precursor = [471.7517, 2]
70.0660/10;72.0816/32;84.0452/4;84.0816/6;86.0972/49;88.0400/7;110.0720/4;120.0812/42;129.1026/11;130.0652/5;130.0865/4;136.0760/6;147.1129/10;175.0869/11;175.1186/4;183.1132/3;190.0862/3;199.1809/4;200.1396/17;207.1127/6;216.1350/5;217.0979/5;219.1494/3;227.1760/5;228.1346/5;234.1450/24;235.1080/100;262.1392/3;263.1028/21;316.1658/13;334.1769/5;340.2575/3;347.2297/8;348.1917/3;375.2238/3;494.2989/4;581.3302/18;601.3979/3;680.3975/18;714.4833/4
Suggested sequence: DFVSFISK
Confidence in the match: confident
PTMs: none | Molecular formula: C45H67N9O13 | Calculated mass: 941.4858 Da | Precursor mass error: +3.2 ppm | Explained intensity: 75% | Bonds covered: 6 of 7 | Stretches of unproven order: D1-F2
Annotation: imm V 72.0816, imm K-NH3 84.0816, imm L/I 86.0972, a1 88.0400, imm F 120.0812, y1-H2O 129.1026, y1-NH3 130.0865, y1 147.1129, y2-H2O 216.1350, y2 234.1450, a2 235.1080, b2 263.1028, a3 334.1769, y3 347.2297, int. SFI 348.1917, y4 494.2989, y5 581.3302, y6 680.3975

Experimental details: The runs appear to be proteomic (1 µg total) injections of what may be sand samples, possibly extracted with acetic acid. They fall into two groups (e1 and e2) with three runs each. Digestion protease: trypsin. Which fragmentation method? HCD.